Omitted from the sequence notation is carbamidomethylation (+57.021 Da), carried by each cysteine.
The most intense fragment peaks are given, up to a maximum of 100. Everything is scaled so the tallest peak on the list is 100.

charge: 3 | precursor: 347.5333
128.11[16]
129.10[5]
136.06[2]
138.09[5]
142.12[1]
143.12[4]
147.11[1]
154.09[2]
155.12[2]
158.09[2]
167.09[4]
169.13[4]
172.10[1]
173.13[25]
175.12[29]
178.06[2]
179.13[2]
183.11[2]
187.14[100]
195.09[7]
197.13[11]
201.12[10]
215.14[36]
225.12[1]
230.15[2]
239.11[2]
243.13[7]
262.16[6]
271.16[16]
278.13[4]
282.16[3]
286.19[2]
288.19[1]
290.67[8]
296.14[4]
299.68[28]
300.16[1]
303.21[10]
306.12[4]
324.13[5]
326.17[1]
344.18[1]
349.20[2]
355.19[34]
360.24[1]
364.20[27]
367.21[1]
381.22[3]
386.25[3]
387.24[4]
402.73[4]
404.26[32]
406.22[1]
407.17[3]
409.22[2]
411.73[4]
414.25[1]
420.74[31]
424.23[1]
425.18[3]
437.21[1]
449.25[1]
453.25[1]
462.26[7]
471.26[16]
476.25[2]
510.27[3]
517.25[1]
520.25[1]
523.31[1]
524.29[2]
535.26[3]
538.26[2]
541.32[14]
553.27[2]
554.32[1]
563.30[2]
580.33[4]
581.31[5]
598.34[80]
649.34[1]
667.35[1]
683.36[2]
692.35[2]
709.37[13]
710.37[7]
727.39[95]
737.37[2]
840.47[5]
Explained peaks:
175.12: y1
303.21: y2
404.26: y3
541.32: y4
271.16: y4^2
598.34: y5
299.68: y5^2
727.39: y6
364.20: y6^2
243.13: y6^3
840.47: y7
420.74: y7^2
471.26: y8^2
201.12: b2
158.09: y1-17
286.19: y2-17
386.25: y3-18
387.24: y3-17
523.31: y4-18
524.29: y4-17
262.16: y4-18^2
580.33: y5-18
581.31: y5-17
290.67: y5-18^2
709.37: y6-18
710.37: y6-17
355.19: y6-18^2
411.73: y7-18^2
462.26: y8-18^2
183.11: b2-18
173.13: a2
167.09: internal-GH-28
187.14: internal-TL-28
195.09: internal-GH
197.13: internal-TL-18
215.14: internal-TL
230.15: internal-TK
239.11: internal-HT
278.13: internal-GHT-18
296.14: internal-GHT
300.16: internal-LEG
306.12: internal-EGH-18
324.13: internal-EGH
326.17: internal-TLE-18
344.18: internal-TLE
349.20: internal-HTK-18
367.21: internal-HTK
424.23: internal-GHTK
425.18: internal-EGHT
437.21: internal-LEGH
Matches:
1. VTLEGHTKR | 99%
Modifications: none
Chemical formula: C44H77N15O14
Backbone bonds with an ion: 8 of 8
Protein's organism: Homo sapiens
Observed mass: 1039.578 Da

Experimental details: Taxonomy: Homo sapiens. Recorded for this sample: clinical group: histologically normal; time: adult; material: natural killer cells; extract: basic reversed-phase peptide fractionation; method: basic reversed-phase fractionation, LTQ Orbitrap Elite; fraction: 20. Precursors were fragmented using HCD.